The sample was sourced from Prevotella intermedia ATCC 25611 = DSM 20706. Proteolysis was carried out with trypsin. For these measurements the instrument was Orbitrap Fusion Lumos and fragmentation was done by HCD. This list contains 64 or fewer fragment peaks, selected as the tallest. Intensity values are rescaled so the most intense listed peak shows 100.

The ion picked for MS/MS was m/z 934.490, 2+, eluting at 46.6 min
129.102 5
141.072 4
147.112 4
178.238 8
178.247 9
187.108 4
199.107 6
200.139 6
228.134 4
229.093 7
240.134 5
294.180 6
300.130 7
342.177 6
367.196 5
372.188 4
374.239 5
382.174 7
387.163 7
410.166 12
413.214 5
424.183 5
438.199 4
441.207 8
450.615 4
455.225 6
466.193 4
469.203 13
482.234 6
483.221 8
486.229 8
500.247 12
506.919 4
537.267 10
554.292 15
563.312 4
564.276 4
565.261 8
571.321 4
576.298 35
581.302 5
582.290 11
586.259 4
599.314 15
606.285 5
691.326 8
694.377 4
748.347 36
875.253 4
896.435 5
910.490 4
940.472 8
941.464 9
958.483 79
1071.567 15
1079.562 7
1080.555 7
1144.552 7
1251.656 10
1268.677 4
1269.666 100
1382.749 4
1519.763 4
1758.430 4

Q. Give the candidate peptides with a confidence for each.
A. VSANNLPTLPIGN(+0.98)SDNLK
Confidence: 99%

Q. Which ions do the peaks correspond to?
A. 147.112 y1 | 374.239 y3 | 576.298 y5 | 691.326 y6 | 748.347 y7 | 958.483 y9 | 1071.567 y10 | 1269.666 y12 | 1382.749 y13 | 187.108 b2 | 372.188 b4 | 486.229 b5 | 599.314 b6 | 910.490 b9 | 129.102 y1-H2O | 940.472 y9-H2O | 941.464 y9-NH3 | 1251.656 y12-H2O | 240.134 b3-H2O | 469.203 b5-NH3 | 581.302 b6-H2O | 582.290 b6-NH3 | 571.321 a6 | 199.107 int PT | 200.139 int NL-CO | 228.134 int NL | 229.093 int NN | 300.130 int ANN | 342.177 int NNL | 387.163 int SANN | 413.214 int ANNL

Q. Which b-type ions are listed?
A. b2, b4, b5, b6 and b9.

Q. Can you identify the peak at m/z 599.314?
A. The ion at m/z 599.314 is b6, corresponding to the first 6 residues (VSANNL), charge 1+.